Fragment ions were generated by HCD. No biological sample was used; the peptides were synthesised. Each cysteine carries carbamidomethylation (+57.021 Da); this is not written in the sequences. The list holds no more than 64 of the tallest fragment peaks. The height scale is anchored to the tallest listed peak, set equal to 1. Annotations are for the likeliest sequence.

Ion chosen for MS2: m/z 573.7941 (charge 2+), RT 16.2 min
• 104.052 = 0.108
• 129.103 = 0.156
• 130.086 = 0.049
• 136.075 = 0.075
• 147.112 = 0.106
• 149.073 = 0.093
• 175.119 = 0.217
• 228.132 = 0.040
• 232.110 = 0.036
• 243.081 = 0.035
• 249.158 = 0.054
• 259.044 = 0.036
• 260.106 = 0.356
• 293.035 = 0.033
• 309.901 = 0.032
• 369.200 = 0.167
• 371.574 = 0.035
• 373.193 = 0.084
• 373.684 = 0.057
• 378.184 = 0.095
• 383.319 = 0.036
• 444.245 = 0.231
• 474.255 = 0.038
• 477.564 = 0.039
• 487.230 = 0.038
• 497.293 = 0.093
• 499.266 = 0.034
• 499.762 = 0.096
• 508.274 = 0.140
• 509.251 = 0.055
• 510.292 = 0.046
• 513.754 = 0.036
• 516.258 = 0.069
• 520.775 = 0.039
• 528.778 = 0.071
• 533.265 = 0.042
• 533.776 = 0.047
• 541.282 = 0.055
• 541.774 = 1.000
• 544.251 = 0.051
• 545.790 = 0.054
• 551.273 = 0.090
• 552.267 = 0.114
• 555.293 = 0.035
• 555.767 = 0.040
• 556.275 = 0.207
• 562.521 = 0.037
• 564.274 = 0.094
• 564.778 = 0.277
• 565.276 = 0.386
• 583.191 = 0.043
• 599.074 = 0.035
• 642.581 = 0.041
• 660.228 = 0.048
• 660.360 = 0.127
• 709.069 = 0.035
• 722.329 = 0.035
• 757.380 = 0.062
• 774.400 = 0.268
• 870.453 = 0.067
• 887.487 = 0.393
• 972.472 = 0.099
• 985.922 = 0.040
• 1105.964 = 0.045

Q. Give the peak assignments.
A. y1 +R at 175.119 | y3 +GH at 369.200 | y4 +K at 497.293 | y5 +Y at 660.360 | y6 +N at 774.400 | y7 +L at 887.487 | y7++ at 444.245 | y8++ +Q at 508.274 | b2 +MQ at 260.106 | b3 +L at 373.193 | b4 +N at 487.230 | b8 at 972.472 | y6-NH3 at 757.380 | y7-NH3 at 870.453 | y8-NH3++ at 499.762 | b2-NH3 at 243.081 | a2 at 232.110 | prec-NH3++ at 565.276 | internal LN at 228.132 | immonium M at 104.052 | immonium Y at 136.075

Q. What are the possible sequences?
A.
- MQLNYKGHR: 99%

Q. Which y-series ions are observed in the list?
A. y1, y3, y4, y5, y6, y7 and y8.

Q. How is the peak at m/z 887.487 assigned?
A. That peak, m/z 887.487, is y7: the last 7 residues (LNYKGHR), charge 1+.

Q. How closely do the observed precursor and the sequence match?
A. The calculated m/z equals 573.7955; accordingly, the error equals -2.4 ppm.